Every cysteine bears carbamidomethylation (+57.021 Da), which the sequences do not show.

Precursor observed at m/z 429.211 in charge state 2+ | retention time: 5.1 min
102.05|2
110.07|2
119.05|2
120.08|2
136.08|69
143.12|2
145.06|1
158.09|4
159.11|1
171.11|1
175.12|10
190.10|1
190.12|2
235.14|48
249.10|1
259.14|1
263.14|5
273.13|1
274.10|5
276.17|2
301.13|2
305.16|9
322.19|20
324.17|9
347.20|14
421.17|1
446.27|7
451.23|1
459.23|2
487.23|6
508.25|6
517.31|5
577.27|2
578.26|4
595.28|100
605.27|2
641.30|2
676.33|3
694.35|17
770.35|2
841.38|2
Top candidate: YVSGEFR, probability 0.99
Modified residues: none | Elemental formula: C39H56N10O12 | Monoisotopic mass: 856.4079 Da | Matched intensity: 81% | Backbone bonds with an ion: 6 of 6 | Residues the ladder does not order: none
Fragment assignments:
102.05	imm. E
120.08	imm. F
136.08	imm. Y
145.06	internal-SG
158.09	y1-NH3
175.12	y1
235.14	a2
263.14	b2
274.10	internal-SGE
305.16	y2-NH3
322.19	y2
421.17	internal-SGEF
451.23	y3
508.25	y4
577.27	y5-H2O
578.26	y5-NH3
595.28	y5
694.35	y6
Another precursor seems to contribute: SVHYPGEAVATR/3 at m/z 429.55, with y2 276.17, b3 324.17, y3 347.20, y4 446.27, b4 487.23, y5 517.31, b6 641.30, b7 770.35, b8 841.38

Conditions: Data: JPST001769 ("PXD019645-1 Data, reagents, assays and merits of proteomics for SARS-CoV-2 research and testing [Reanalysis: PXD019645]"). Digested with trypsin. Spectra were acquired on Orbitrap Fusion Lumos.